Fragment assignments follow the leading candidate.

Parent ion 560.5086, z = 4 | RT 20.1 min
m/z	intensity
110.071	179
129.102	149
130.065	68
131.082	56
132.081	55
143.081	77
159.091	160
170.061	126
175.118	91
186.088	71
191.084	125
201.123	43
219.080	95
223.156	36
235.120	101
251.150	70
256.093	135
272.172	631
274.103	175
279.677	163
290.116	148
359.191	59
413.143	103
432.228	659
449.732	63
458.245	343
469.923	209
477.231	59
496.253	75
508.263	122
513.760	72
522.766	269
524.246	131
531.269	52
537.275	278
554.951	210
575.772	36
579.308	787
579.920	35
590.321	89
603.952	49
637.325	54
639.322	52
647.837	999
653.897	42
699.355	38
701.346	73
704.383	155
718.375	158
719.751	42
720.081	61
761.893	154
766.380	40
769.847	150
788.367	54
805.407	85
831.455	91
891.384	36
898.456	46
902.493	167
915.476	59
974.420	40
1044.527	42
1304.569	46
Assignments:
110.071,immonium H
159.091,immonium W
175.118,y_1
272.172,y_2
603.952,y_16^3
788.367,y_7
974.420,y_9
Best match: WAGDPHVEVHHADGASWDPR
How sure: fairly confident
Runners-up: nothing close
Formula: C99H135N31O30; Share of listed intensity explained: 13%; Backbone bonds with an ion: 5 of 19; Taxon: Akkermansia muciniphila; Precursor neutral mass: 2238.005 Da
Probably mixed in: ASDIHIEPMENRLR [z=3] - b_3 274.103, b_5 524.246, b_6 637.325, y_7 915.476, y_8 1044.527

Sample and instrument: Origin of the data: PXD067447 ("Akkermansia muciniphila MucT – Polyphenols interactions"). The sample analysed here came from Akkermansia muciniphila ATCC BAA-835. Experimental condition: strain: MucT (ATCC BAA-835); material: cells; medium: basal medium; treatment: vehicle control; time: 21 h. The proteins were cleaved with trypsin. For these measurements the instrument was Orbitrap Exploris 480 and fragmentation was done by HCD.